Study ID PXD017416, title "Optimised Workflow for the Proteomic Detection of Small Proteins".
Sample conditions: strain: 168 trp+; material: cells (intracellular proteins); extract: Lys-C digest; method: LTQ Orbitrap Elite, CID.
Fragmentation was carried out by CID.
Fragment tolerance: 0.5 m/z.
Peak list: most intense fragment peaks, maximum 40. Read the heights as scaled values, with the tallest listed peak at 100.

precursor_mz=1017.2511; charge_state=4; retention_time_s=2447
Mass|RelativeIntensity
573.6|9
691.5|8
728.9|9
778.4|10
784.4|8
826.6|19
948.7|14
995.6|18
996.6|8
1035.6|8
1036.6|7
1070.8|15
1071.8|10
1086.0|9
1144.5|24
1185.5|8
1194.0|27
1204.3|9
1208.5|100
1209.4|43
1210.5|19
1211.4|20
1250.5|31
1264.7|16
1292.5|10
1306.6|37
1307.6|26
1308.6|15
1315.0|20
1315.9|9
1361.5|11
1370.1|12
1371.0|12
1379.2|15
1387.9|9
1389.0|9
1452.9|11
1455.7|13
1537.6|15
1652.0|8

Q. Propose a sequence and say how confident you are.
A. SLLRNPNTVSEVQELSESRFQPVYEQSGLSHDYEK (prob. 0.99)

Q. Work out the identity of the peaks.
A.
691.5: y5
778.4: y6
948.7: y8
1035.6: y9
1292.5: y11
1455.7: y12
1652.0: y14
826.6: y14^2+
1086.0: y18^2+
1250.5: y21^2+
1315.0: y22^2+
995.6: b9
784.4: b14^2+
1070.8: b19^2+
1144.5: b20^2+
1208.5: b21^2+
1306.6: b23^2+
1387.9: b24^2+
1264.7: b33^3+
996.6: b9 isotope

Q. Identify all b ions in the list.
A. b9, b14, b19, b20, b21, b23, b24 and b33.

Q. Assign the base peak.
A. The ion at m/z 1208.5 is b21^2+, corresponding to the first 21 residues (SLLRNPNTVSEVQELSESRFQ), charge 2+.

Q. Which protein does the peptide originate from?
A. 2-oxoglutarate dehydrogenase E1 component (odhA, P23129), residues 787 to 821.

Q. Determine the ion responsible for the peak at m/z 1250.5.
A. The signal at m/z 1250.5 corresponds to y21^2+, namely the last 21 residues (LSESRFQPVYEQSGLSHDYEK), charge 2+.